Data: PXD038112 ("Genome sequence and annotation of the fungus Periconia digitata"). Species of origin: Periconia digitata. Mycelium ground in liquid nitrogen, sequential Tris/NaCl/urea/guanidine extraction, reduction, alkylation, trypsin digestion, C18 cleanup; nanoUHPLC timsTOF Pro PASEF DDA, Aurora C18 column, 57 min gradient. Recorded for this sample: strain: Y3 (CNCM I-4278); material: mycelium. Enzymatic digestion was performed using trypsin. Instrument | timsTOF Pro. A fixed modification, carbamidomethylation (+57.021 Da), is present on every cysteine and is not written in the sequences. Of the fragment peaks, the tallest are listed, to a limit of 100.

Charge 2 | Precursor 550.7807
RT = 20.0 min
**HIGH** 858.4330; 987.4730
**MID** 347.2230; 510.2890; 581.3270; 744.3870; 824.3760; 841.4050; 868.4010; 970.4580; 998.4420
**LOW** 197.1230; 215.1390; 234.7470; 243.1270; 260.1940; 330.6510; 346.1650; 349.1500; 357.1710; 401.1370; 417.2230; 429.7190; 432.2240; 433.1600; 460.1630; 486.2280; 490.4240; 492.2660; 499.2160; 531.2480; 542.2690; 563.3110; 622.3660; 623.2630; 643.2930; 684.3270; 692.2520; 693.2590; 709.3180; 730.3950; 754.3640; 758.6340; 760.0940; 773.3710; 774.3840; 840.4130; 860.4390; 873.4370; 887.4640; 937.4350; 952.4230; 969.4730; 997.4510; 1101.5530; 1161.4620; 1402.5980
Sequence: LENYAYSLK
Probability: 99%
Competing matches: none
Molecular formula: C51H77N11O16; Calculated mass: 1099.5550 Da; Precursor error: -7.4 ppm; Backbone bonds with an ion: 7 of 8; Taxon: Periconia digitata; Measured neutral mass: 1099.547 Da; Order not fixed by the main ion series: L8-K9
Peak labels:
a2	215.1390
y2	260.1940
y3	347.2230
int(NYA)	349.1500
b3	357.1710
y7++	429.7190
y4	510.2890
precursor-NH3++	542.2690
y5-H2O	563.3110
y5	581.3270
y6	744.3870
y7-H2O	840.4130
y7-NH3	841.4050
y7	858.4330
b8-NH3	937.4350
y8-H2O	969.4730
y8-NH3	970.4580
y8	987.4730